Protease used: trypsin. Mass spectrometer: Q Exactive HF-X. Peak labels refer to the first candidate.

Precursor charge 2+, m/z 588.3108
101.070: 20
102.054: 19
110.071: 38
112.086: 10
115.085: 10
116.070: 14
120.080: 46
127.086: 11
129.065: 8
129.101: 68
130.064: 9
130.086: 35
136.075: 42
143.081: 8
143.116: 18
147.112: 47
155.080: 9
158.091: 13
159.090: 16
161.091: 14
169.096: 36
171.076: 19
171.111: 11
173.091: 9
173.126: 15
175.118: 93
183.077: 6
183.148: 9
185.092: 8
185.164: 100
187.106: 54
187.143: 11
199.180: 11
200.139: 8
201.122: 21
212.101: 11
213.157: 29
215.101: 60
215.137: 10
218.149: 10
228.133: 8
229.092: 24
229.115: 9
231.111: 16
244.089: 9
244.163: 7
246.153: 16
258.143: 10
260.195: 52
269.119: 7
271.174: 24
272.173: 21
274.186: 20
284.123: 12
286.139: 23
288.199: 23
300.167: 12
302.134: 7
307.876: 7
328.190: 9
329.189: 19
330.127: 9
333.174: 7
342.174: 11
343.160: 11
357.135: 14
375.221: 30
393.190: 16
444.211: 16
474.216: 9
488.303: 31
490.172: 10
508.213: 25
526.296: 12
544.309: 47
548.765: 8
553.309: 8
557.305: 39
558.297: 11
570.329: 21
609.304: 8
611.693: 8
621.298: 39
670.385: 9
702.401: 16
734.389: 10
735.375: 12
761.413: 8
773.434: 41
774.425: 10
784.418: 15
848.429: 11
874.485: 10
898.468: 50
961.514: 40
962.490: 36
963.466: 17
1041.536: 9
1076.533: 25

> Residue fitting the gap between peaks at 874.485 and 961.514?
The residue mass of serine (S) is 87.032, which matches the gap of 87.029.

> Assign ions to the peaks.
147.11,y1 +K
260.20,y2 +L
375.22,y3 +D
488.30,y4 +I
702.40,y6 +DV
773.43,y7 +A
874.49,y8 +T
961.51,y9 +S
1076.53,y10 +D
215.10,b2 +VD
302.13,b3 +S
474.22,b5 +TA
129.10,y1-H2O
130.09,y1-NH3
284.12,b3-H2O
187.11,a2
286.14,internal ADV

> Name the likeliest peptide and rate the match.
{"VDSTADVIDLK": "99%"}

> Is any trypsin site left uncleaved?
Missed cleavages: none.